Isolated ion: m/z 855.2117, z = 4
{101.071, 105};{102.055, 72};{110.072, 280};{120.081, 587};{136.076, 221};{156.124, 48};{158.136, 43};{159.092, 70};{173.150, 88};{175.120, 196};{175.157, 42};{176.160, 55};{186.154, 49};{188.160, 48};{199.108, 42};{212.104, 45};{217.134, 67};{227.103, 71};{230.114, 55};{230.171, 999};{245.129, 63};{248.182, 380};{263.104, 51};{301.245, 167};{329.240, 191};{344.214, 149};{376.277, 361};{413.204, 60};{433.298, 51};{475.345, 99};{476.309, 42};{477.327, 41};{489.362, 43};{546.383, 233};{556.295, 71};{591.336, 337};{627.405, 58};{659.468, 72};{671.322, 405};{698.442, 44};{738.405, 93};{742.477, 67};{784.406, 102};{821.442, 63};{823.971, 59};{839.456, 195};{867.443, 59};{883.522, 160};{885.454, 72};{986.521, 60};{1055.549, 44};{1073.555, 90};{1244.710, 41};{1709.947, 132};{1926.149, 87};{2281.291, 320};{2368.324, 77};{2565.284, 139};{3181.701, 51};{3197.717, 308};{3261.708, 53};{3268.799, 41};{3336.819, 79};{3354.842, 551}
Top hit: (tmt)-VFDFTFSPEEM(ox)K(tmt)QLNALNK(tmt)NWR [fairly high]
Formula: C148[13C]12H244N35[15N]3O42S
Precursor error: +0.5 ppm
Matched intensity: 42%
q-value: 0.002
Protein match: Aldo-keto reductase family 1 member A1 (AKR1A1, P14550)
Order not shown by the fragments: P8-L14, N15-W21
Fragment annotation: y1+ +R = 175.120, y8+ = 1244.710, b1+ +(tmt)-V = 329.240, b2+ +F = 476.309, b3+ +D = 591.336, b4+ +F = 738.405, b5+ +T = 839.456, b6+ +F = 986.521, b7+ +S = 1073.555, y12-CH4SO+ = 1926.149, y15-CH4SO+ = 2281.291, y16-CH4SO+ = 2368.324, b5-H2O+ = 821.442, b7-H2O+ = 1055.549, a1+ = 301.245, imm Q = 101.071, imm E = 102.055, imm F = 120.081, imm W = 159.092, intact tag = 230.171

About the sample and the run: This one is from Homo sapiens. Recorded for this sample: strain: iPSC line with NKX2-1 GFP and SFTPC tdTomato reporters; material: iPSC-derived alveolar epithelial type 2 cells; genotype: doxycycline-inducible KRAS G12D in AAVS1; extract: whole proteome; tmt mix: doxycycline vs vehicle. Proteolysis: trypsin. Measured on Q Exactive HF-X. Peaks come from MaxQuant's processed lists, in which most multiply charged fragments are given as 1+.